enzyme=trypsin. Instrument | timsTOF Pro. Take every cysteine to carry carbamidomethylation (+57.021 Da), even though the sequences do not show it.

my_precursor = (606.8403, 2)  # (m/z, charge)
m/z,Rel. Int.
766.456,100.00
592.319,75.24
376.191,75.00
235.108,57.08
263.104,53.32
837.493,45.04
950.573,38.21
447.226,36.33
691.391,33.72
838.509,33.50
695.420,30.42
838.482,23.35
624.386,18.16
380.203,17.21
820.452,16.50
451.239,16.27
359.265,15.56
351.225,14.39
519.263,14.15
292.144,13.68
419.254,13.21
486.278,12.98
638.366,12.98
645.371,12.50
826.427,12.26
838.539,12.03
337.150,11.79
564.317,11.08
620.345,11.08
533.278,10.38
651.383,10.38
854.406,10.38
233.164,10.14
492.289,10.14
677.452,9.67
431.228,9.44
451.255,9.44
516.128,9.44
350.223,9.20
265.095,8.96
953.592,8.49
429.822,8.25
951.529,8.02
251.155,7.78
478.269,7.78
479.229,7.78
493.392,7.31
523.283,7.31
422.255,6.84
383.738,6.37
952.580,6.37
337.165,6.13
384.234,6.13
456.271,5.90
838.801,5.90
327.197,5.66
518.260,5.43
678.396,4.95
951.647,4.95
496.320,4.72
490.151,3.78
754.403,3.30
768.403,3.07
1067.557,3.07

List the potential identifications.
1. DFIAAAQHLVK - secure, 99%

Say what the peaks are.
| m/z | ion |
|---|---|
| 359.265 | y3 +LVK |
| 496.320 | y4 +H |
| 624.386 | y5 +Q |
| 695.420 | y6 +A |
| 766.456 | y7 +A |
| 383.738 | y7^2+ |
| 837.493 | y8 +A |
| 419.254 | y8^2+ |
| 950.573 | y9 +I |
| 263.104 | b2 +DF |
| 376.191 | b3 +I |
| 447.226 | b4 +A |
| 518.260 | b5 +A |
| 854.406 | b8 +AQH |
| 678.396 | y6-NH3 |
| 820.452 | y8-NH3 |
| 235.108 | a2 |
| 337.165 | int AQH |

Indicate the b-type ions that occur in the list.
b2, b3, b4, b5 and b8.

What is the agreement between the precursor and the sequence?
-0.2 ppm, based on a calculated m/z of 606.8404.